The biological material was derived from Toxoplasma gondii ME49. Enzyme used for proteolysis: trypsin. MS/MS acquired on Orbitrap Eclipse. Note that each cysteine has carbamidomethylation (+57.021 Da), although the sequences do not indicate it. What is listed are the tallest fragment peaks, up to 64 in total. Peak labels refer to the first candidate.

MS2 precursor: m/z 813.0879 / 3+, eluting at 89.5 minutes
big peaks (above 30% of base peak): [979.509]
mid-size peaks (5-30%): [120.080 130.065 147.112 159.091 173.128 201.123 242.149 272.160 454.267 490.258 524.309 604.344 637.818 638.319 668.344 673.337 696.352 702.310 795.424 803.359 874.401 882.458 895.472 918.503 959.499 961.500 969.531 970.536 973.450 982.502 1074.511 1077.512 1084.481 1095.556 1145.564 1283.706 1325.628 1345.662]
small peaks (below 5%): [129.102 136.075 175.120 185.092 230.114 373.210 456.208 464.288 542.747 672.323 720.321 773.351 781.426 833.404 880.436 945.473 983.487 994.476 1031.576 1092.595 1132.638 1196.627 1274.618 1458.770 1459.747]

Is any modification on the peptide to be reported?
Negative.

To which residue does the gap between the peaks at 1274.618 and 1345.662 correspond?
Subtraction gives 71.044, which matches the residue mass of alanine (A) (71.037).

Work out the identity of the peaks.
147.11 (y1+ +K); 524.31 (y4+ +YTL); 696.35 (y6+ +GD); 795.42 (y7+ +V); 882.46 (y8+ +S); 979.51 (y9+ +P); 490.26 (y9++); 1092.60 (y10+ +I); 983.49 (y17++); 201.12 (b2+ +SL); 272.16 (b3+ +A); 373.21 (b4+ +T); 959.50 (b9+); 1145.56 (b10+ +W); 1274.62 (b11+ +E); 637.82 (b11++); 1345.66 (b12+ +A); 673.34 (b12++); 1458.77 (b13+ +I); 129.10 (y1-H2O+); 961.50 (y9-H2O+); 638.32 (y12-NH3++); 454.27 (b5-H2O+); 173.13 (a2+); 185.09 (internal PS); 456.21 (internal PSVGD); 136.08 (imm(Y)); 159.09 (imm(W))

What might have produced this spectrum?
SLATVTKEEWEAIPSVGDYTLK - very high

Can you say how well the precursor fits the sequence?
The error is -0.2 ppm relative to the theoretical m/z of 813.0881.

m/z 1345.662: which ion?
It is b12+ at m/z 1345.662: the first 12 residues (SLATVTKEEWEA), charge 1+.